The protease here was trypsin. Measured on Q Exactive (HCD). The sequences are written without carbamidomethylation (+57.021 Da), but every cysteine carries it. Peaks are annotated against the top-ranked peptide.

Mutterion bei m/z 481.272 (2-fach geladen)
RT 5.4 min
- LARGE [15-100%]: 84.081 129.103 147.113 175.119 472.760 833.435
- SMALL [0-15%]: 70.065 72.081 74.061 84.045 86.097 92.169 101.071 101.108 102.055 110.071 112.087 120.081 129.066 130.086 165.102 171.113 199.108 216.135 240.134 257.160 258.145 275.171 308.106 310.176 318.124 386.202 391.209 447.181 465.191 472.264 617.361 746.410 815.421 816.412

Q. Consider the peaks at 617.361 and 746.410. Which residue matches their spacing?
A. Subtraction gives 129.049, which matches the residue mass of glutamate (E) (129.043).

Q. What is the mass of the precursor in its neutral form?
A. The expression (m/z − 1.00728) × 2 evaluates to 960.529 Da.

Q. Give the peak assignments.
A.
ion	m/z
y1	147.113
y2	275.171
y5	617.361
y6	746.410
y7	833.435
b2	216.135
b7	815.421
y1-H2O	129.103
y1-NH3	130.086
y2-H2O	257.160
y2-NH3	258.145
y3-NH3	386.202
y7-NH3	816.412
b2-NH3	199.108
a1	101.108
precursor-H2O(2+)	472.264
precursor-NH3(2+)	472.760
Imm-T	74.061
Imm-E-H2O	84.045
Imm-K-NH3	84.081
Imm-L/I	86.097
Imm-Q	101.071
Imm-E	102.055

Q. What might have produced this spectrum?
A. KSETLQQK (confidence 99%)

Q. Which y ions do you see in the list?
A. y1, y2, y5, y6 and y7.